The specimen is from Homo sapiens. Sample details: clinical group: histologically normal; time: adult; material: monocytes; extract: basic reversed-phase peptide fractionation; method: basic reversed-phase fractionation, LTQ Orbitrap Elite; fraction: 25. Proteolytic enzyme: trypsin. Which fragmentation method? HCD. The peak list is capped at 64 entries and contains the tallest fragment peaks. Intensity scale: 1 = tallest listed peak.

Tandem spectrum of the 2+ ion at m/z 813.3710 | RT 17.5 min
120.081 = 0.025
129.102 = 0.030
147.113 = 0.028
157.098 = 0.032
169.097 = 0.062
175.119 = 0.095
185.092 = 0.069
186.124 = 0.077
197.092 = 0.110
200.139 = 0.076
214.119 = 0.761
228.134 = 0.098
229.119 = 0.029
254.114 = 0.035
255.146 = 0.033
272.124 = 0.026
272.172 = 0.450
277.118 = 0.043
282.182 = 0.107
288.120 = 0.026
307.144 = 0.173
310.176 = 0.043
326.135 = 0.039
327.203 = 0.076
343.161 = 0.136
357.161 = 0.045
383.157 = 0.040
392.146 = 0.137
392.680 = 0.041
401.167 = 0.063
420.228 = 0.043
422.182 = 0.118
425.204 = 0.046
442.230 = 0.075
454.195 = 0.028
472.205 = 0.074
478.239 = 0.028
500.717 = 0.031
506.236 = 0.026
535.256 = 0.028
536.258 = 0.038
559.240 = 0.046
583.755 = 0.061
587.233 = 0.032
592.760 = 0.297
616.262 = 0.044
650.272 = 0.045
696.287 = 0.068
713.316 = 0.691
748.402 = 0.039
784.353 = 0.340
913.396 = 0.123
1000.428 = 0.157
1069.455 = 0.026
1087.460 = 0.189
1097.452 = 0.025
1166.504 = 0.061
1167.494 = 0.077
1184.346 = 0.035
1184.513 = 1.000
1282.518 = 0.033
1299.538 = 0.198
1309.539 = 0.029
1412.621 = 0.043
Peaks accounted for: [(175.119, "y1"), (422.182, "y3"), (559.240, "y4"), (616.262, "y5"), (713.316, "y6"), (784.353, "y7"), (392.680, "y7 2+"), (913.396, "y8"), (1000.428, "y9"), (500.717, "y9 2+"), (1087.460, "y10"), (1184.513, "y11"), (592.760, "y11 2+"), (1299.538, "y12"), (650.272, "y12 2+"), (1412.621, "y13"), (214.119, "b2"), (327.203, "b3"), (442.230, "b4"), (696.287, "y6-NH3"), (1069.455, "y10-H2O"), (1166.504, "y11-H2O"), (1167.494, "y11-NH3"), (583.755, "y11-H2O 2+"), (1282.518, "y12-NH3"), (197.092, "b2-NH3"), (310.176, "b3-NH3"), (425.204, "b4-NH3"), (186.124, "a2"), (157.098, "int PS-CO"), (169.097, "int AP"), (185.092, "int PS"), (200.139, "int NI-CO"), (228.134, "int NI"), (229.119, "int ID"), (254.114, "int PSS-H2O"), (272.124, "int PSS"), (288.120, "int SEA"), (343.161, "int NID"), (401.167, "int PSSE"), (472.205, "int PSSEA")]
Matches: {"VNIDPSSEAPGHSC[+57.0215]R": 0.99}
Mods: carbamidomethylation on C14; Chemical formula: C65H104N22O25S; Monoisotopic mass: 1624.7264 Da; Explained intensity: 79%; Cleavages seen: 12 of 14; Source protein: Interleukin-1 receptor-associated kinase 3 (IRAK3, Q9Y616); Position in protein: 559-573; Organism: Homo sapiens; Measured neutral mass: 1624.727 Da; Order not fixed by the main ion series: V1-N2, S13-C14